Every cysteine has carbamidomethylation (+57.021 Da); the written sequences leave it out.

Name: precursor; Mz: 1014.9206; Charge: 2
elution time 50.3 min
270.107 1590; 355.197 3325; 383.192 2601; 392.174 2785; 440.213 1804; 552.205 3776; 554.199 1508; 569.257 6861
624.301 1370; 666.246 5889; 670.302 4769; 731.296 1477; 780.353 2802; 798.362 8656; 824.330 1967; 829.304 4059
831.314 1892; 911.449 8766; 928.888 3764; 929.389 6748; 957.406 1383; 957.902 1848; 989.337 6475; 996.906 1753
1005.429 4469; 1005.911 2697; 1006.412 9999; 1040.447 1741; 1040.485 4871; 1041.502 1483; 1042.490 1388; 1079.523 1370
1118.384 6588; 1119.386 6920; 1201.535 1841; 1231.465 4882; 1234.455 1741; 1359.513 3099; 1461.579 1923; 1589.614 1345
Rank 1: DGPLGETQLECYNCGCR (0.99)
PTMs: only the fixed ones
Formula: C80H125N25O31S3
Share of listed intensity explained: 82%
Cleavages seen: 14 of 16
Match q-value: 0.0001
Ion assignments: 392.174 (y3), 552.205 (y4), 666.246 (y5), 829.304 (y6), 989.337 (y7), 1118.384 (y8), 1231.465 (y9), 1359.513 (y10), 1589.614 (y12), 928.888 (y15²⁺), 957.406 (y16²⁺), 270.107 (b3), 383.192 (b4), 440.213 (b5), 569.257 (b6), 670.302 (b7), 798.362 (b8), 911.449 (b9), 1040.485 (b10), 780.353 (b8-H2O), 355.197 (a4), 1005.911 (precursor-H2O²⁺), 1006.412 (precursor-NH3²⁺), 929.389 (y15²⁺ isotope), 957.902 (y16²⁺ isotope), 1119.386 (y8 isotope)

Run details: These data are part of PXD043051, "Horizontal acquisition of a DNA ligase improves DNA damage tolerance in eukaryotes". Taxonomy: Adineta vaga. Bdelloid rotifer Adineta vaga was exposed to X-ray radiation and its soluble proteome was compared with non-irradiated animals at several times after irradiation. The aim was to find proteins induced by ionizing radiation, such as a horizontally acquired DNA ligase. Recorded for this sample: material: whole animal soluble protein extract. Proteolytic enzyme: trypsin. Instrument of acquisition: timsTOF Pro.